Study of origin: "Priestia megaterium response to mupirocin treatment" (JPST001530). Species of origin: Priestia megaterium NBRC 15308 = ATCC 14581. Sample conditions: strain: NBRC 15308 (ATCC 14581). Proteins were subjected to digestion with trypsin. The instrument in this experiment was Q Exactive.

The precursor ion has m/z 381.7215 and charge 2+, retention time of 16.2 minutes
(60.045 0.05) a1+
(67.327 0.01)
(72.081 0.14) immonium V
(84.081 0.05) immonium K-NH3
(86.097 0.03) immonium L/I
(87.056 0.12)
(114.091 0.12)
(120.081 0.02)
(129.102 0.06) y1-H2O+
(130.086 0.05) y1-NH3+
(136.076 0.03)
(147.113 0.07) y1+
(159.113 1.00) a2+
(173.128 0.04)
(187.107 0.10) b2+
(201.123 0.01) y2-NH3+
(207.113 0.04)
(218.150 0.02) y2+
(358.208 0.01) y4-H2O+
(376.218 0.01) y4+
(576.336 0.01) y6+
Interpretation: SVSLGTAK
Match confidence: 0.99
Runners-up: nothing close
Mods: none; Chemical formula: C32H59N9O12; Calculated monoisotopic mass: 761.4283 Da; Precursor mass error: +0.2 ppm; Matched intensity: 81%; From protein: Fructose-1,6-bisphosphate aldolase, class II (fba, A0A0B6ASR3); Residues: 222-229; Taxon: Priestia megaterium; Precursor neutral mass: 761.428 Da